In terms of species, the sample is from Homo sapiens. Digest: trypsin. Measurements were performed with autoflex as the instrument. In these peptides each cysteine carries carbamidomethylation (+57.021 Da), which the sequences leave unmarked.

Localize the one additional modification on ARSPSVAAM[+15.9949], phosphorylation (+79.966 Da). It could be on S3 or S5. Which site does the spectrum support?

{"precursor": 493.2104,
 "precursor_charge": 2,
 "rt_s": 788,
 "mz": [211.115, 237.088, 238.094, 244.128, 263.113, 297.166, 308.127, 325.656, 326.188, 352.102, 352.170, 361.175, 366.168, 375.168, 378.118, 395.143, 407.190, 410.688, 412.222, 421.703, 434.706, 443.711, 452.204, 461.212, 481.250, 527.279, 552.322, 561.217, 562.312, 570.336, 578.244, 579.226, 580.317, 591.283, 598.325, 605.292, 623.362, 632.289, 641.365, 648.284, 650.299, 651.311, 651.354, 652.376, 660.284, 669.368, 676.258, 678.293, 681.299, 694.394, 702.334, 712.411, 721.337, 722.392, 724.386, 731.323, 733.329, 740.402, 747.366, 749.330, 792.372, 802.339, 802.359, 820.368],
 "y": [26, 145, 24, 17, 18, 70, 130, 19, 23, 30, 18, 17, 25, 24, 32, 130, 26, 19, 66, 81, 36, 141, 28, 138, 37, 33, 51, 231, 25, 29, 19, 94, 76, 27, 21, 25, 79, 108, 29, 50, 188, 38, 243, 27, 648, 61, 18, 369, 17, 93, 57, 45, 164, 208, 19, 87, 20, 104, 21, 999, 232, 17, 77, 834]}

S3 bears the modification, and the peptide is ARS[+79.9663]PSVAAM[+15.9949]. b3 at 395.143 and y6 at 591.283: consistent with S3, not with S5.

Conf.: very strong, 99%
Assignments: b2-NH3 211.115, y2 237.088, y3-CH4SO 244.128, b3-H3PO4 297.166, y3 308.127, b7-H2O²⁺ 366.168, b7²⁺ 375.168, b3-NH3 378.118, b3 395.143, y4 407.190, b8²⁺ 410.688, precursor-CH4SO²⁺ 461.212, b5-H3PO4 481.250, y6-CH4SO 527.279, b5-H2O 561.217, b5 579.226, b6-H3PO4 580.317, y6 591.283, a6 650.299, b7-H3PO4 651.354, b6-H2O 660.284, b6 678.293, a7 721.337, b8-H3PO4 722.392, b7-H2O 731.323, b7 749.330, a8 792.372, b8-H2O 802.359, b8 820.368